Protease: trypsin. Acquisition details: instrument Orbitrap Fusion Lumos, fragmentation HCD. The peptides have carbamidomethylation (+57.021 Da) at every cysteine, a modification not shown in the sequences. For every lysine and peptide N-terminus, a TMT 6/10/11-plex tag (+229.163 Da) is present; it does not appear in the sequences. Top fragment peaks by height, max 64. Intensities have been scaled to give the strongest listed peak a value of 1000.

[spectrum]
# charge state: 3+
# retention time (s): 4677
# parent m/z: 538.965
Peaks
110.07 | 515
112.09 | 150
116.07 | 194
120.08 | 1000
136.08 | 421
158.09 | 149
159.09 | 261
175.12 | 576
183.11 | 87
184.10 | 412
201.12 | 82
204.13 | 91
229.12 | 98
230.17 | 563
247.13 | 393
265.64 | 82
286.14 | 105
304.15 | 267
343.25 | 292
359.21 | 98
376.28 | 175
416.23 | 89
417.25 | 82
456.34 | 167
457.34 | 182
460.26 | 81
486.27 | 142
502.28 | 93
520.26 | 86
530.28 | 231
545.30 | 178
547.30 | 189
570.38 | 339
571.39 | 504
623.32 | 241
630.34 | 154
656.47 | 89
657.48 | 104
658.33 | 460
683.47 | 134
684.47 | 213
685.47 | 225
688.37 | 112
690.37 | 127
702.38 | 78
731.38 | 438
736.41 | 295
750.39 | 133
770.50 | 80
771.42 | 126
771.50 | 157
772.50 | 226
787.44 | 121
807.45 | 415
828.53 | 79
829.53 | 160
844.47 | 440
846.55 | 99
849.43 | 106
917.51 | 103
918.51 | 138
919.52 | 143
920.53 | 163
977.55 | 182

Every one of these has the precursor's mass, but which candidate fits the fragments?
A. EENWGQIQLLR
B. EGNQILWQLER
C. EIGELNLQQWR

B, which is EGNQILWQLER. Matched ions (b and y): 3 for A, 10 for B and 5 for C.

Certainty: 99%
Assigned peaks: [(112.09, "R-NH3 immonium"), (158.09, "y1-NH3"), (159.09, "W immonium"), (175.12, "y1"), (230.17, "tag ion"), (359.21, "b1"), (416.23, "b2"), (417.25, "y3"), (502.28, "a3"), (530.28, "b3"), (545.30, "y4"), (630.34, "a4"), (658.33, "b4"), (731.38, "y5"), (771.42, "b5"), (844.47, "y6")]